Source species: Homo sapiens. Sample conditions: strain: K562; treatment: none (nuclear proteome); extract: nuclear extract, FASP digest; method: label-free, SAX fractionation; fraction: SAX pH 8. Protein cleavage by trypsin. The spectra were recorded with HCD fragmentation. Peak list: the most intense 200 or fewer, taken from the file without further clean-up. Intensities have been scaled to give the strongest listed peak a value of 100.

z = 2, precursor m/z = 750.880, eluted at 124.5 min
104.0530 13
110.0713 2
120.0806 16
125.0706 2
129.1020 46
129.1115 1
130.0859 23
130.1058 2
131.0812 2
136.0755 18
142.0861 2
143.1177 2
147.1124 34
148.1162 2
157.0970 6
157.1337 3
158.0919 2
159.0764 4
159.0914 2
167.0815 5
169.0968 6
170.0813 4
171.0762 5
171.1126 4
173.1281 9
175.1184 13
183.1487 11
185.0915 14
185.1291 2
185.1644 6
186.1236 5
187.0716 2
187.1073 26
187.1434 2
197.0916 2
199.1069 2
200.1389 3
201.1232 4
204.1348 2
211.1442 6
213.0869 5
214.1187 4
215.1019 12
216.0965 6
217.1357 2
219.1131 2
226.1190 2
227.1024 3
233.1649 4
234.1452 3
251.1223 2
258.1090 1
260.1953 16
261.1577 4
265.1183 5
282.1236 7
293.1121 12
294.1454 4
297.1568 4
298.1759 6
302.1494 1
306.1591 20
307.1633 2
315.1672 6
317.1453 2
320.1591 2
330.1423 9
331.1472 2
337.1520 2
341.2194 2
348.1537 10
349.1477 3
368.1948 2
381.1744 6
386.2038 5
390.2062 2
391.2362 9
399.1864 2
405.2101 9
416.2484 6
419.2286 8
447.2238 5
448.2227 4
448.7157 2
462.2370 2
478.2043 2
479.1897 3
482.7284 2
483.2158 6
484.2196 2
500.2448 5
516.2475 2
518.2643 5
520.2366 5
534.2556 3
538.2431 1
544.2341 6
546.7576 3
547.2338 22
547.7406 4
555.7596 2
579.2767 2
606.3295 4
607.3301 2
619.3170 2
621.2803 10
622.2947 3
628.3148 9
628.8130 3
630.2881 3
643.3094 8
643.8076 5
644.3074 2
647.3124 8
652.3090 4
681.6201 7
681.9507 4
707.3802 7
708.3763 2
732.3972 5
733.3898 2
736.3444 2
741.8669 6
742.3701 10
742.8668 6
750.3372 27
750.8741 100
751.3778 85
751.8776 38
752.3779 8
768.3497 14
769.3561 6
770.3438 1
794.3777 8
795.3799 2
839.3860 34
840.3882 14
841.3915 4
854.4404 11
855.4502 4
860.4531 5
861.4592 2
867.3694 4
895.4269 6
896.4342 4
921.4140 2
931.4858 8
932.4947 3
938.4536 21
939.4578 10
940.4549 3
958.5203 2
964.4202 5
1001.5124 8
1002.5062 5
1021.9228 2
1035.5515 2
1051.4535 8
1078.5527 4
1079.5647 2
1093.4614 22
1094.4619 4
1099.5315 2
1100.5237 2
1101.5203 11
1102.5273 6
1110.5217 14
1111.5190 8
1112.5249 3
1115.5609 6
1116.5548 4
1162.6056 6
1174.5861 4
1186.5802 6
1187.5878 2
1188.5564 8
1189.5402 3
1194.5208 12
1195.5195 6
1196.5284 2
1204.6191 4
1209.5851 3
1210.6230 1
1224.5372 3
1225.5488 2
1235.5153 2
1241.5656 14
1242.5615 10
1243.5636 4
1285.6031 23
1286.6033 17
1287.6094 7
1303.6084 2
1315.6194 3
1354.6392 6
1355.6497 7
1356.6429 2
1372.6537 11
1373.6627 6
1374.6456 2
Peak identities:
mz,ion
104.0530,immonium M
120.0806,immonium F
129.1020,y1-H2O
130.0859,y1-NH3
130.1058,y1-H2O 13C
147.1124,y1
148.1162,y1 13C
169.0968,b2-NH3
186.1236,b2
258.1090,int GEA
260.1953,y2
297.1568,b3-H2O
315.1672,b3
317.1453,int TSQ
368.1948,b4-H2O
386.2038,b4
391.2362,y3
482.7284,b9-H2O++
483.2158,b5-NH3
484.2196,b5-NH3 13C
500.2448,b5
546.7576,b10-H2O++
555.7596,b10++
606.3295,y5
607.3301,y5 13C
619.3170,a6
621.2803,b11++
630.2881,b6-NH3
647.3124,b6
707.3802,y6
741.8669,prec-H2O++
742.3701,prec-NH3++
742.8668,prec-NH3++ 13C
750.8741,prec++
751.3778,prec++ 13C
751.8776,prec++ 13C2
752.3779,prec++ 13C3
794.3777,b7
795.3799,b7 13C
854.4404,y7
855.4502,y7 13C
895.4269,b8
896.4342,b8 13C
1001.5124,y8
1110.5217,b10
1111.5190,b10 13C
1112.5249,b10 13C2
1115.5609,y9
1116.5548,y9 13C
1186.5802,y10
1187.5878,y10 13C
1224.5372,b11-NH3
1225.5488,b11-NH3 13C
1241.5656,b11
1242.5615,b11 13C
1243.5636,b11 13C2
1315.6194,y11
1354.6392,b12
1355.6497,y12-NH3
1356.6429,y12-NH3 13C
1372.6537,y12
1373.6627,y12 13C
Best match: KGEANFFTSQMIK - 99%
Modified residues: none; Molecular formula: C67H105N17O20S; Cleavages seen: 11 of 12; Source protein: Integrator complex subunit 11 (INTS11, Q5TA45); Taxon: Homo sapiens; Order taken from the database: S9-Q10